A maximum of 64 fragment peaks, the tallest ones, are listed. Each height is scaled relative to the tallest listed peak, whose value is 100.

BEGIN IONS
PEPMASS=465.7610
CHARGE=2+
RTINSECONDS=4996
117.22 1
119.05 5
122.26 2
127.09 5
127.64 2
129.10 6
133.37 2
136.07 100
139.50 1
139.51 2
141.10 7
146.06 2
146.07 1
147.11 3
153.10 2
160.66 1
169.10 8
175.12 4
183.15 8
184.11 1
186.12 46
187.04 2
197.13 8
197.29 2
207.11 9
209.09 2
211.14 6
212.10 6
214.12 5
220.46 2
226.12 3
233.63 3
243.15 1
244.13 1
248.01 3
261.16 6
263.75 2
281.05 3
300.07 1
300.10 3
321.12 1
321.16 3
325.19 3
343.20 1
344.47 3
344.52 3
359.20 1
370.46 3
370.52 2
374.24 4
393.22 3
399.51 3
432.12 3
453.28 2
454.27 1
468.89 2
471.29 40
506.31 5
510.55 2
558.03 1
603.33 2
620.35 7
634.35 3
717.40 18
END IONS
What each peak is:
m/z 175.12: y(1)
m/z 393.22: y(3)
m/z 506.31: y(4)
m/z 620.35: y(5)
m/z 717.40: y(6)
m/z 359.20: y(6)^2
m/z 214.12: b(2)
m/z 603.33: y(5)-17
m/z 186.12: a(2)
m/z 325.19: internal PNL
Call: NVPNLFAR (0.80)

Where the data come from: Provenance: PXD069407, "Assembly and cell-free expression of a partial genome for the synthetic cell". The sample: material: cell-free expression reaction (PURE system); time: 16 h at 37 °C; extract: tryptic digest. The protease here was trypsin. The peptides were measured on Q Exactive.